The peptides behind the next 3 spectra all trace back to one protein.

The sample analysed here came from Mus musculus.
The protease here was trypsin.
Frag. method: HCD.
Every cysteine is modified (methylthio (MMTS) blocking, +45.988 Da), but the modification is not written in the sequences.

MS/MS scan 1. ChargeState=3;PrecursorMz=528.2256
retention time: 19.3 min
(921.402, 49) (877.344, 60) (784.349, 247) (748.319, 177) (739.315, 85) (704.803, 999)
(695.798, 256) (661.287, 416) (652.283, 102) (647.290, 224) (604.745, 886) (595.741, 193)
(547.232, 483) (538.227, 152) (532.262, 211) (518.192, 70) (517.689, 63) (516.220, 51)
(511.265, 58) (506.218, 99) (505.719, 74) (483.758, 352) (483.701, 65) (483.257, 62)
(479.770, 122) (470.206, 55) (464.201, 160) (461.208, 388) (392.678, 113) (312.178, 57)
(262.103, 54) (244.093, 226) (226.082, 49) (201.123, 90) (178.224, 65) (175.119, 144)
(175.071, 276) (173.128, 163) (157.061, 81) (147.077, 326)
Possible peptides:
  SSSLDGDHHDGYHR (99%)
Ions assigned: a2 at 147.08; b2-H2O at 157.06; internal-SL-CO at 173.13; b2 at 175.07; y1 at 175.12; internal-SL at 201.12; b3-H2O at 244.09; b3 at 262.10; y2 at 312.18; y6^2 at 392.68; y7^2 at 461.21; y12^3 at 470.21; y4 at 532.26; y9-H2O^2 at 538.23; b6 at 547.23; y10-H2O^2 at 595.74; y10^2 at 604.75; y5 at 647.29; y11-H2O^2 at 652.28; y11^2 at 661.29; y12-H2O^2 at 695.80; y12^2 at 704.80; y13-H2O^2 at 739.32; y13^2 at 748.32; y6 at 784.35; y7 at 921.40

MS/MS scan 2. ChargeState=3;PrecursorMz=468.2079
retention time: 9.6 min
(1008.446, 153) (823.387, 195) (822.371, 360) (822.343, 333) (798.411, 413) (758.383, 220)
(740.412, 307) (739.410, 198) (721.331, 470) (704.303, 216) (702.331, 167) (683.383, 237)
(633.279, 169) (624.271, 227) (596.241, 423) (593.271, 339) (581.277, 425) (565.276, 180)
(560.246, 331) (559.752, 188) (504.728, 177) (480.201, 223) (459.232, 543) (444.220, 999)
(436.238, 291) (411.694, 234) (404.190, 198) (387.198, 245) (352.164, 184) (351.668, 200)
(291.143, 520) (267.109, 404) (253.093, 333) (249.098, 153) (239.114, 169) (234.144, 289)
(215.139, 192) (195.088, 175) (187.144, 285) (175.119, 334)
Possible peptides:
  HEQSGGPEHGPDR (99%)
Ions assigned: y1 at 175.12; internal-HG at 195.09; a2 at 239.11; b2-H2O at 249.10; b2 at 267.11; y5^2 at 291.14; y3 at 387.20; y7^2 at 404.19; y4 at 444.22; b9^2 at 480.20; y10^2 at 504.73; y11-H2O^2 at 559.75; y11-NH3^2 at 560.25; y5 at 581.28; b6 at 596.24; y12-H2O^2 at 624.27; y12^2 at 633.28; b8 at 822.34; y10 at 1008.45

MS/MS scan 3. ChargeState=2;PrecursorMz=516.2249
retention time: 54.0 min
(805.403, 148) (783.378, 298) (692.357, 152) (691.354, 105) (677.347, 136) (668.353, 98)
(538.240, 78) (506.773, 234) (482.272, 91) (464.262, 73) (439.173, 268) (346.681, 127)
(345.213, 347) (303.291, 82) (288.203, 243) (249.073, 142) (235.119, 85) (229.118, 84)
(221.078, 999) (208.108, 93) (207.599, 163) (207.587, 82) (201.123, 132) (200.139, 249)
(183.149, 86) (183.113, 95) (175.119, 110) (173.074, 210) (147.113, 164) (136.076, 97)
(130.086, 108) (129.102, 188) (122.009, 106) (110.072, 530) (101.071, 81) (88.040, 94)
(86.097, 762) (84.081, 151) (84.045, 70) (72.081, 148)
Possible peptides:
  CVDWHPTK (99%)
Ions assigned: imm. V at 72.08; imm. K-NH3 at 84.08; imm. D at 88.04; imm. H at 110.07; a1 at 122.01; y1-H2O at 129.10; y1-NH3 at 130.09; y1 at 147.11; a2 at 221.08; internal-HP at 235.12; b2 at 249.07; y3 at 345.21; internal-DWH at 439.17; y4-H2O at 464.26; y4 at 482.27; internal-VDWH at 538.24; y5 at 668.35; y6 at 783.38

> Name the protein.
pre-mRNA 3' end processing protein WDR33 (Wdr33, Q8K4P0).

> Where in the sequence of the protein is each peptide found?
CVDWHPTK (249-256), HEQSGGPEHGPDR (969-981), SSSLDGDHHDGYHR (1271-1284).

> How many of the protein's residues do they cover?
35 of the 1330 residues, or 3%.